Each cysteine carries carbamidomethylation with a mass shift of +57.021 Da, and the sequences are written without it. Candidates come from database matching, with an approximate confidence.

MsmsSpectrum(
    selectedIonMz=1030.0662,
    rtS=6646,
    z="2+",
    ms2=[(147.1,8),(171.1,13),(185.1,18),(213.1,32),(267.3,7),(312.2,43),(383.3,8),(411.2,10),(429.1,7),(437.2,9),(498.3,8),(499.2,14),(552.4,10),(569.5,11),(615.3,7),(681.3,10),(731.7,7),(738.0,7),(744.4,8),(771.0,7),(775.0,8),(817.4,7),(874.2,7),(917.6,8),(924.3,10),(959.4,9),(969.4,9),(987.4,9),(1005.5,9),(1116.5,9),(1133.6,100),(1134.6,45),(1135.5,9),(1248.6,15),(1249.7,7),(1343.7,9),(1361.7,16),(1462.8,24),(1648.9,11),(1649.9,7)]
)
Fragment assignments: y1+ 147.1, a2+ 185.1, b2+ 213.1, b3+ 312.2, a4+ 383.3, b4+ 411.2, a5+ 569.5, y13++ 731.7, y16++ 924.3, b9-H2O+ 1005.5, y10-NH3+ 1116.5, y10+ 1133.6, y10+ M+1 1134.6, y11+ 1248.6, y11+ M+1 1249.7, y12-H2O+ 1343.7, y12+ 1361.7, y13+ 1462.8, y14+ 1648.9, y14+ M+1 1649.9
Assignment: LVVVWTLDPAERDAYLAK [probable]
Chemical formula: C96H151N23O27; Theoretical neutral mass: 2058.1150 Da; Error: +1.4 ppm; Bonds covered: 8 of 17; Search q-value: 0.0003; Order not fixed by the main ion series: L1-V2, P9-A17

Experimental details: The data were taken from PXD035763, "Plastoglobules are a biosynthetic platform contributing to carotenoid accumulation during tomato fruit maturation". This one is from Solanum lycopersicum. The digesting enzyme was trypsin. The spectra were recorded on Orbitrap Exploris 480. Fragment tolerance: 0.5 m/z.